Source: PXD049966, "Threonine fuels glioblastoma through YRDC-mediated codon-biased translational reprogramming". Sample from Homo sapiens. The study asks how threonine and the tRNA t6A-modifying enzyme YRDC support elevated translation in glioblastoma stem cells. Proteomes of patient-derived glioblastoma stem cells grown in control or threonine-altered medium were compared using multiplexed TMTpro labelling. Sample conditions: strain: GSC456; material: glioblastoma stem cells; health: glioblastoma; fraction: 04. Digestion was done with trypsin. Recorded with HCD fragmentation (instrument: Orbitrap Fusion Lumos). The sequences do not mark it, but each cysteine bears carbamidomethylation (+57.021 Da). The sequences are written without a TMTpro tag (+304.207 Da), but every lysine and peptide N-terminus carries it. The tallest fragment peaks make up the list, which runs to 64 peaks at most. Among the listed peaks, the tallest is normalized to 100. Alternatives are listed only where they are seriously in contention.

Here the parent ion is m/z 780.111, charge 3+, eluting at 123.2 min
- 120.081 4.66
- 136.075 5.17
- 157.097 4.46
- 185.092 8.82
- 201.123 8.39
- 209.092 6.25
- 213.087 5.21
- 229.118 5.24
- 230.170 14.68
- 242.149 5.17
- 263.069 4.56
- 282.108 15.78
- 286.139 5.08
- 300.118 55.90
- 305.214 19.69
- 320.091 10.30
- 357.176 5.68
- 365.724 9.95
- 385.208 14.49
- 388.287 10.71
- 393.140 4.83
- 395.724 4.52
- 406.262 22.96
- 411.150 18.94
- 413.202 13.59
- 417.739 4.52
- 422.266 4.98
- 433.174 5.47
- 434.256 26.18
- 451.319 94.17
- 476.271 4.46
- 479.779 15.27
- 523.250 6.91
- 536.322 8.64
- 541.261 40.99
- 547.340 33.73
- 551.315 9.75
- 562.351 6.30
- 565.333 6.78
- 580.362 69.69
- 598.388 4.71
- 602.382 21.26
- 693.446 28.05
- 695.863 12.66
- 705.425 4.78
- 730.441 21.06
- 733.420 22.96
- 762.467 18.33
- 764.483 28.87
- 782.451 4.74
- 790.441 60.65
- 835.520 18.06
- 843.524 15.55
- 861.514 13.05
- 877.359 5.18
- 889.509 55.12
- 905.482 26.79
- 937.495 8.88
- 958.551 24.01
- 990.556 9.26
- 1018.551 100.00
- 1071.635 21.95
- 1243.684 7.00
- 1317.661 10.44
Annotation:
451.319: y(1) +K
580.362: y(2) +E
693.446: y(3) +L
764.483: y(4) +A
835.520: y(5) +A
406.262: b(1) +T
602.382: b(3) +PV
730.441: b(4) +Q
843.524: b(5) +L
958.551: b(6) +D
1071.635: b(7) +L
1243.684: b(9) +GD
562.351: y(2)-H2O
286.139: int. DLG
320.091: int. GDM(+15.99)
357.176: int. QLD
385.208: int. AALE
433.174: int. LGDM(+15.99)
305.214: cleaved tag
Potential peptides:
1. TPVQLDLGDM(+15.99)LAALEK 0.99
Molecular formula: C91[13C]14H178N20[15N]4O32S | Calculated mass: 2337.3111 Da | Share of listed intensity explained: 38% | Bond coverage: 12 of 15 | From protein: Selenocysteine insertion sequence-binding protein 2-like (SECISBP2L, Q93073) | Organism: Homo sapiens